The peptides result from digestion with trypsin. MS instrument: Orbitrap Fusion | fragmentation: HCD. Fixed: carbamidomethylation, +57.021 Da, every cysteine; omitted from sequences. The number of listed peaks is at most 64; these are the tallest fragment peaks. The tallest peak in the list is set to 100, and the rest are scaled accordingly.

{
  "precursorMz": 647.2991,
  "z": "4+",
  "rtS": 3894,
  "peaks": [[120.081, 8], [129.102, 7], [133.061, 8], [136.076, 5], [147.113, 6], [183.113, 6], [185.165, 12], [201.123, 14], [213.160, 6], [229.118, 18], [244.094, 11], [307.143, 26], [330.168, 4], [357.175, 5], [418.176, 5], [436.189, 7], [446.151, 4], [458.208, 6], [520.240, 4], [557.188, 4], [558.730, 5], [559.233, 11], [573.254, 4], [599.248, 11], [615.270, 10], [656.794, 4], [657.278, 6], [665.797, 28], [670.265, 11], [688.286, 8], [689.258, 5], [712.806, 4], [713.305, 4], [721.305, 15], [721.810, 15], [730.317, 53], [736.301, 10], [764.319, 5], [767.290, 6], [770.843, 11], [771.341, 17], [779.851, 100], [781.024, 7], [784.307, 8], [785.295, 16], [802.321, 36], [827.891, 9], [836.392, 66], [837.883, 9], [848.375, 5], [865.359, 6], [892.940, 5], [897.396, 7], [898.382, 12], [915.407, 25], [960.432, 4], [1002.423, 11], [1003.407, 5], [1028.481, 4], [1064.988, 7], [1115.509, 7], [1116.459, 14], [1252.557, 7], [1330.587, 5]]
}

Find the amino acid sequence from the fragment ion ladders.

Neutral precursor mass: 2585.167 Da, from m/z 647.2991 at charge 4+.

The y series is read from the C-terminus and starts from water plus a proton (19.018):
y1 147.113: +128.095 = K
y2 307.143: +160.030 = C(+57.02)
y3 436.189: +129.046 = E
y4 599.248: +163.059 = Y
y5 736.301: +137.053 = H
y6 865.359: +129.058 = E
y7 1002.423: +137.064 = H
y8 1116.459: +114.036 = N
y10 1330.587: +214.128 = maybe L/I + T; order not shown
Beyond the last y ion, up to the whole peptide (MH+): 1255.59 = unidentified residues

b-ion ladder, read starting at the N-terminus, from a single proton (1.007):
b2 229.118: +228.111 = maybe D + L/I, or E + V, or M + P; order not shown
b3 357.175: +128.057 = Q
b5 573.254: +216.079 = maybe D + T, or E + S; order not shown
b6 688.286: +115.032 = D
b7 802.321: +114.035 = N
b8 915.407: +113.086 = L/I
b9 1028.481: +113.074 = L/I

Across the two ladders, b 1028.481 to the complement of y 1330.587: 228.11 = maybe D + L/I, or E + V; order not shown

These singly charged ions give only part of the sequence: <228.111>Q<216.079>DNLL<228.11><214.128>NHEHYECK. Each L may be isoleucine.

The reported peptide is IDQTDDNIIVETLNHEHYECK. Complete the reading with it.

- ID: calculated 228.111, observed 228.111
- TD: calculated 216.075, observed 216.079
- VE: calculated 228.111, observed 228.11
- TL: calculated 214.132, observed 214.128
The peptide's calculated mass is 2585.170 Da.

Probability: 0.99
Fragment matches: 779.85 y12^2, 836.39 y13^2, 730.32 y11^2, 802.32 b7, 665.80 y10^2, 307.14 y2, 915.41 b8, 229.12 b2, 771.34 y12-17^2, 785.30 b7-17, 721.81 y11-17^2, 721.31 y11-18^2, 201.12 a2, 1116.46 y8, 898.38 b8-17, 185.17 int(IV-28), 599.25 y4, 1002.42 y7, 670.27 b6-18, 770.84 y12-18^2, 244.09 int(DQ), 736.30 y5, 615.27 y9^2, 827.89 y13-17^2, 784.31 b7-18, 688.29 b6, 129.10 y1-18, 1115.51 y18^2, 436.19 y3, 1064.99 y17^2, 897.40 b8-18, 213.16 int(IV), 865.36 y6, 657.28 y10-17^2, 147.11 y1, 357.18 b3, 558.73 y8^2, 892.94 y14^2, 418.18 y3-18, 1330.59 y10, 136.08 imm(Y), 330.17 int(VET), 656.79 y10-18^2, 1028.48 b9, 520.24 y12^3, 573.25 b5, 446.15 int(TDDN)